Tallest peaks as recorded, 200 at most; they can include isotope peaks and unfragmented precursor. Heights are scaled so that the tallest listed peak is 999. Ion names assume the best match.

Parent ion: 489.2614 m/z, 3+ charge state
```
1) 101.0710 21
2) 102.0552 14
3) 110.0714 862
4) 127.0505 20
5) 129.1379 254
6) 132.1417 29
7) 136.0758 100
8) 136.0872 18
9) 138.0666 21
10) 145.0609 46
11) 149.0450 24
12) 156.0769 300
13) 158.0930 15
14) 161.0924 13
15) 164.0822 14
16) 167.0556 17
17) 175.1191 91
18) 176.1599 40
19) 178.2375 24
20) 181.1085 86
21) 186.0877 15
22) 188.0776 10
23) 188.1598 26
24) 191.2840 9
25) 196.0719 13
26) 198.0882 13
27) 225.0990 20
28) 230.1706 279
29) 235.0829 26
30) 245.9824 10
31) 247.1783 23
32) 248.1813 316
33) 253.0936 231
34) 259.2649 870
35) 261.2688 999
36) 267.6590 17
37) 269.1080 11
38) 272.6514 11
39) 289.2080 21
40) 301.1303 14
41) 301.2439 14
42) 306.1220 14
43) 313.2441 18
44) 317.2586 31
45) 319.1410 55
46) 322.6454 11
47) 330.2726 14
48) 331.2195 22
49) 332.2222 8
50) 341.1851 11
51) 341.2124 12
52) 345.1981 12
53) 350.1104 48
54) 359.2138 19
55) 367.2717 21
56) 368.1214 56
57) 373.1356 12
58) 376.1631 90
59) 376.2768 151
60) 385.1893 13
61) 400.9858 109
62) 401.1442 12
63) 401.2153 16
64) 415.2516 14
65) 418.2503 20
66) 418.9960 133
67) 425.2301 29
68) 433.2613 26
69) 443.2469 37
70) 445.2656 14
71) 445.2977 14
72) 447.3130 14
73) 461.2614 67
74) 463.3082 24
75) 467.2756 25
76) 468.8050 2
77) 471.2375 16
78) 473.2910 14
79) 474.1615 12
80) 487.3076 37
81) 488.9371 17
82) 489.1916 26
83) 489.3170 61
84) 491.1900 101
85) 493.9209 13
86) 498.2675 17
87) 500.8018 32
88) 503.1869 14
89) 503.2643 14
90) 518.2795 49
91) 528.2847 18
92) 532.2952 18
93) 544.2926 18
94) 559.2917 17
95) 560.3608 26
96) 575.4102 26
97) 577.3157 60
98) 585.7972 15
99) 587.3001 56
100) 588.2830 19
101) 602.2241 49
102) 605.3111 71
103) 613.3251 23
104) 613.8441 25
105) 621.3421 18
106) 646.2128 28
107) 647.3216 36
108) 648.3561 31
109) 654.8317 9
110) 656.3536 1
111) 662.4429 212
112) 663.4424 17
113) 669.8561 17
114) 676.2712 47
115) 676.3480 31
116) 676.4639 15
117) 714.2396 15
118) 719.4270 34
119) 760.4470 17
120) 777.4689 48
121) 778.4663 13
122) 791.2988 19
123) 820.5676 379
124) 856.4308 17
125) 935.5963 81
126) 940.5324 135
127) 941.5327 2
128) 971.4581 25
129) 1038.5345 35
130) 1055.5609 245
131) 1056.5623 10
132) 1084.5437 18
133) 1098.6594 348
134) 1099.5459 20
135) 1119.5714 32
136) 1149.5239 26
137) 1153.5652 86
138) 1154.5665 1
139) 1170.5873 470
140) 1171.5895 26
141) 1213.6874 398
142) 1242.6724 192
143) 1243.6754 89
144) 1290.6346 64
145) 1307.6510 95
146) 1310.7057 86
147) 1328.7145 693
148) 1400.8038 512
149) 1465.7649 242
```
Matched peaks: 376.2768 y1, 367.2717 y2++, 820.5676 y3, 935.5963 y4, 1098.6594 y5, 1213.6874 y6, 1328.7145 y7, 253.0936 b2, 368.1214 b3, 646.2128 b5, 1310.7057 y7-H2O, 656.3536 y7-NH3++, 235.0829 b2-H2O, 350.1104 b3-H2O, 225.0990 a2, 1465.7649 parent, 110.0714 imm(H), 136.0758 imm(Y), 230.1706 intact tag, 129.1379 tag reporter
Top candidate: HDDYDSK(+229.16)K(+229.16), probability 0.99
Share of listed intensity explained: 36%
Backbone bonds with an ion: 7 of 7
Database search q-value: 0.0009
Protein match: Spore coat protein G (cotG, P39801)
Measured neutral mass: 1464.762 Da

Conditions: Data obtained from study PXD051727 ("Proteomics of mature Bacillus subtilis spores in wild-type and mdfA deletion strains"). The sample originates from Bacillus subtilis PY79. Sample conditions: strain: PY79; material: mature spores; extract: high pH reversed-phase peptide fraction; fraction: 1. Proteins were cut into peptides with trypsin. Spectra were acquired on Orbitrap Fusion.